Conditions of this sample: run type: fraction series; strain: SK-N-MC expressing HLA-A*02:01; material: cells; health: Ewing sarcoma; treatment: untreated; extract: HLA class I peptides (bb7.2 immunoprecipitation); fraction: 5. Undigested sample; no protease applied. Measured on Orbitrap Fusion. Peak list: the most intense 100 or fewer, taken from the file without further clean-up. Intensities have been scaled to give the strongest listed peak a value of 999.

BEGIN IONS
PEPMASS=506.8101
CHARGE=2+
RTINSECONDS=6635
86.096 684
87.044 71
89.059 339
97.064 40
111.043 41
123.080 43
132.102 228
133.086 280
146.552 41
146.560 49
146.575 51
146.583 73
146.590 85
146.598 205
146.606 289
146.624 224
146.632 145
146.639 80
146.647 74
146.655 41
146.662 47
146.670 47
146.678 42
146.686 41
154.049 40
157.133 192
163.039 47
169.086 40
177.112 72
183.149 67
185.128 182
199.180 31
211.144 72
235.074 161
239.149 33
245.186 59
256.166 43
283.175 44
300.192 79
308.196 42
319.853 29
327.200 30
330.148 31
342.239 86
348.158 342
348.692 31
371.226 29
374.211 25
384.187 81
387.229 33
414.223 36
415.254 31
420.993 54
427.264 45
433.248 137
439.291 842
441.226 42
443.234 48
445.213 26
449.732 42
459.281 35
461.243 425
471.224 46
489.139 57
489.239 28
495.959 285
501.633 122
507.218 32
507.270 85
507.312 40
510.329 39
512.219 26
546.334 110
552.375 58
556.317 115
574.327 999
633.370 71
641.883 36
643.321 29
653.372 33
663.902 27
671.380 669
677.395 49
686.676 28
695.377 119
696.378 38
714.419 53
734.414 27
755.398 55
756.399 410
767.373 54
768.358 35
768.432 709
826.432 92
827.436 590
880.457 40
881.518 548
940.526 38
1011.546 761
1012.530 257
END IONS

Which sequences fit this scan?
SM(ox)LILPPLL
P(correct): 99%

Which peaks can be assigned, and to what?
m/z 86.096: imm L/I
m/z 132.102: y1
m/z 183.149: internal-LP-CO
m/z 211.144: internal-LP
m/z 235.074: b2
m/z 245.186: y2
m/z 308.196: internal-LPP
m/z 330.148: b3-H2O
m/z 342.239: y3
m/z 348.158: b3
m/z 374.211: internal-M(ox)LI
m/z 433.248: a4
m/z 439.291: y4
m/z 443.234: b4-H2O
m/z 461.243: b4
m/z 510.329: b5-CH4SO
m/z 546.334: a5
m/z 552.375: y5
m/z 556.317: b5-H2O
m/z 574.327: b5
m/z 653.372: b6-H2O
m/z 671.380: b6
m/z 768.432: b7
m/z 881.518: b8

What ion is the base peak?
The ion b5 accounts for m/z 574.327: the first 5 residues (SMLIL), charge 1+.

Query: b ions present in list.
b2, b3, b4, b5, b6, b7 and b8.